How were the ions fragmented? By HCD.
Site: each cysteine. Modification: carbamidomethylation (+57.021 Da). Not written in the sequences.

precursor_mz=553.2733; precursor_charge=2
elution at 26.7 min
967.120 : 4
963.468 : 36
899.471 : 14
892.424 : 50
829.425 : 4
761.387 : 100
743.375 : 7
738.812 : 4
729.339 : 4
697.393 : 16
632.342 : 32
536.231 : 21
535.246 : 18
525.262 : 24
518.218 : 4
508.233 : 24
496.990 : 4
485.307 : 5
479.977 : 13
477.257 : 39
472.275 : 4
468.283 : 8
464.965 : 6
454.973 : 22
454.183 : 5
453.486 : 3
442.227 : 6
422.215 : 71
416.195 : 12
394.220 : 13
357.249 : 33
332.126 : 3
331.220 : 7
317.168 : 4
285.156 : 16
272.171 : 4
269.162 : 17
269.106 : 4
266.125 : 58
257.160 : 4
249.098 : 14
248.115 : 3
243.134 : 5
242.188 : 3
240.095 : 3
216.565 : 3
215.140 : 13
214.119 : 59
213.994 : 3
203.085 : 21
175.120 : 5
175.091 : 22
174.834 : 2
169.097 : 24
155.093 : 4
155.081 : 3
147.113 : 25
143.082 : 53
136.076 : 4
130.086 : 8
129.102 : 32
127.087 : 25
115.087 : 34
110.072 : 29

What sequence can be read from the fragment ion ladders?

Precursor neutral mass is 1104.532 Da (m/z 553.2733, charge state 2+).

y series, C-terminal residue first, counted from water plus a proton (19.018):
y1 147.113: +128.095 = K
y3 357.249: +210.136 = a gap consistent with L/I + P
y4 485.307: +128.058 = Q
y5 632.342: +147.035 = M(+15.99)
y6 761.387: +129.045 = E
y7 892.424: +131.037 = M
y8 963.468: +71.044 = A
Between the last y ion and the whole peptide (MH+): 142.07 = perhaps A + A

Reading from the N-terminal end, the b series starts at a proton (1.007):
b2 143.082: +142.075 = perhaps A + A
b3 214.119: +71.037 = A

Sequence with mass gaps: [gap 142.075]AMEM[Oxidation]Q[gap 210.136]K.

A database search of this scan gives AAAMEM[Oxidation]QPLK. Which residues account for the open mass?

142.075 Da is AA, whose residues add up to 142.074.
210.136 Da is PL, whose residues add up to 210.137.
Its calculated mass is 1104.531 Da, and the precursor gives 1104.532.

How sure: secure
Explained peaks: 115.087 is a2 | 129.102 is y1-H2O | 130.086 is y1-NH3 | 143.082 is b2 | 147.113 is y1 | 175.091 is internal AM-CO | 203.085 is internal AM | 214.119 is b3 | 242.188 is y2-H2O | 332.126 is internal AME | 357.249 is y3 | 468.283 is y4-NH3 | 485.307 is y4 | 632.342 is y5 | 743.375 is y6-H2O | 761.387 is y6 | 892.424 is y7 | 899.471 is y8-CH4SO | 963.468 is y8